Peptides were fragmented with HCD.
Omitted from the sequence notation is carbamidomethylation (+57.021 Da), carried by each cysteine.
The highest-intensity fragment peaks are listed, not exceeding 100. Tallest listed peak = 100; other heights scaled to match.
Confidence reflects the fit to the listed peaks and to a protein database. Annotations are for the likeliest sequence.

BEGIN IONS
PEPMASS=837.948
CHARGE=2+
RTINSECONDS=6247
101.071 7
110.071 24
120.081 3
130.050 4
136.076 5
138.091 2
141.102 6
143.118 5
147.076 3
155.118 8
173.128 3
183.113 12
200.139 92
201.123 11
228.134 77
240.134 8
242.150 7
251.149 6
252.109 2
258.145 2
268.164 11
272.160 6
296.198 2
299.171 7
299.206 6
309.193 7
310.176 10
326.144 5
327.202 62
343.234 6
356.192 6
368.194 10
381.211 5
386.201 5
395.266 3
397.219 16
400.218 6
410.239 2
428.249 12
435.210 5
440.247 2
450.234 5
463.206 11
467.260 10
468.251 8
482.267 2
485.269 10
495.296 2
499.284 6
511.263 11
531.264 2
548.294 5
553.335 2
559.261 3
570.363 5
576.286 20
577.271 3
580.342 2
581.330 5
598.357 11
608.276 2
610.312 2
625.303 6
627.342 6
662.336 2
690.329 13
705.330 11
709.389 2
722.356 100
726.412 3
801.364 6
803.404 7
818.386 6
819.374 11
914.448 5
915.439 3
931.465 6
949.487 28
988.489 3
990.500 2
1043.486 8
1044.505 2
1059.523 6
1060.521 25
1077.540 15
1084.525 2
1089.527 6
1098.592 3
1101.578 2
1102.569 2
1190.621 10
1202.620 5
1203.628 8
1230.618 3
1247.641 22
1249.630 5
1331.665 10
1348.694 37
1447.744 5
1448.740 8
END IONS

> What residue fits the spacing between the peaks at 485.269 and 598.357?
The gap equals 113.088 and corresponds to leucine or isoleucine (L/I), which has a residue mass of 113.084.

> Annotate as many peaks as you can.
147.076: y1 +Q; 397.219: y3 +HL; 511.263: y4 +N; 625.303: y5 +N; 722.356: y6 +P; 949.487: y8 +LN; 1077.540: y9 +Q; 1190.621: y10 +I; 1247.641: y11 +G; 1348.694: y12 +T; 228.134: b2 +NL; 327.202: b3 +V; 428.249: b4 +T; 485.269: b5 +G; 598.357: b6 +I; 726.412: b7 +Q; 130.050: y1-NH3; 242.150: y2-H2O; 608.276: y5-NH3; 705.330: y6-NH3; 819.374: y7-NH3; 1060.521: y9-NH3; 1230.618: y11-NH3; 1331.665: y12-NH3; 309.193: b3-H2O; 310.176: b3-NH3; 410.239: b4-H2O; 467.260: b5-H2O; 580.342: b6-H2O; 581.330: b6-NH3; 709.389: b7-NH3; 200.139: a2; 299.206: a3; 570.363: a6; 173.128: internal VT-CO; 183.113: internal VT-H2O; 201.123: internal VT; 240.134: internal VTG-H2O; 251.149: internal HL; 252.109: internal NH; 258.145: internal VTG; 272.160: internal TGI; 299.171: internal GIQ; 326.144: internal NPN; 356.192: internal QLN; 400.218: internal TGIQ; 463.206: internal PNNH; 576.286: internal PNNHL; 101.071: imm Q; 110.071: imm H

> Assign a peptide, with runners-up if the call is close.
NLVTGIQLNPNNHLQ, probability 99%

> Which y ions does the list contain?
y1, y3, y4, y5, y6, y8, y9, y10, y11 and y12.

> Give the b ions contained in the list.
b2, b3, b4, b5, b6 and b7.